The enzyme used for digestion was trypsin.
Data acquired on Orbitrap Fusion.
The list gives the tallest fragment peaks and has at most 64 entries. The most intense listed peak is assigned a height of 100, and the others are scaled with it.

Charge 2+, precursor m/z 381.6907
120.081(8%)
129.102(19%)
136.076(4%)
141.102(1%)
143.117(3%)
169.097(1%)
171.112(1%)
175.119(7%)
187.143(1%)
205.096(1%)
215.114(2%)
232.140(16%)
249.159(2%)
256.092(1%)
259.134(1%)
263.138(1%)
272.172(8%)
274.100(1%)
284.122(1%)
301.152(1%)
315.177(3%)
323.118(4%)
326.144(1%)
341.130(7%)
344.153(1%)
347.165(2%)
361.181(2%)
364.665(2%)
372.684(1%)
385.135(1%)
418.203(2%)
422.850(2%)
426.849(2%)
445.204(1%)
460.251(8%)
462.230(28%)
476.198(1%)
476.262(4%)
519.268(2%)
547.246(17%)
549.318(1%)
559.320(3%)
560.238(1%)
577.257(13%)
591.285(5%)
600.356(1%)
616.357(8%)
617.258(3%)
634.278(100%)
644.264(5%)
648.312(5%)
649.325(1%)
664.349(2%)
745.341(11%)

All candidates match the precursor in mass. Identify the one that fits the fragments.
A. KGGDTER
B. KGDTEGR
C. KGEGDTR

B, that is, KGDTEGR. Matched b and y ions: 3 for A, 7 for B and 3 for C.

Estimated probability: 0.99
Peak identities:
169.097	b2-NH3
175.119	y1
215.114	y2-NH3
232.140	y2
256.092	int GDT-H2O
274.100	int GDT
284.122	b3-NH3
301.152	b3
344.153	y3-NH3
361.181	y3
372.684	precursor-H2O++
445.204	y4-NH3
462.230	y4
577.257	y5
617.258	y6-NH3
634.278	y6